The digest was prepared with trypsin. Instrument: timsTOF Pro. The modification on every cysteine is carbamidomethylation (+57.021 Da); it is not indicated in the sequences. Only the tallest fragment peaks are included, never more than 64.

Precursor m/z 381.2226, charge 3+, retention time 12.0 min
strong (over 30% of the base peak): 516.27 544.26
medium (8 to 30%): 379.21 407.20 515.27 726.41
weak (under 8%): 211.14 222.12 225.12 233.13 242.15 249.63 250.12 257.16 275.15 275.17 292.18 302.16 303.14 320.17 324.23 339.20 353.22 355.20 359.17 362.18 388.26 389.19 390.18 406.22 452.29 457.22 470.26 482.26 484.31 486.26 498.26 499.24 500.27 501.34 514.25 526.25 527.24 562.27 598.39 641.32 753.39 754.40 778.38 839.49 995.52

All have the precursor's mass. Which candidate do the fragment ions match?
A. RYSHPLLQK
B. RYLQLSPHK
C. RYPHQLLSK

A fits best. Ion types: b and y; matched: 9 for A, 2 for B and 1 for C.

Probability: 0.99
Fragment matches: internal PL at 211.14 | internal LQ at 242.15 | y2-H2O at 257.16 | y2 at 275.17 | a2 at 292.18 | b2-H2O at 302.16 | b2-NH3 at 303.14 | b2 at 320.17 | internal PLL at 324.23 | a3 at 379.21 | y3 at 388.26 | b3-H2O at 389.19 | b3-NH3 at 390.18 | b3 at 407.20 | internal PLLQ at 452.29 | y4-NH3 at 484.31 | y4 at 501.34 | a4 at 516.27 | b4-H2O at 526.25 | b4-NH3 at 527.24 | b4 at 544.26 | y5 at 598.39 | b5 at 641.32 | a6 at 726.41 | b6 at 754.40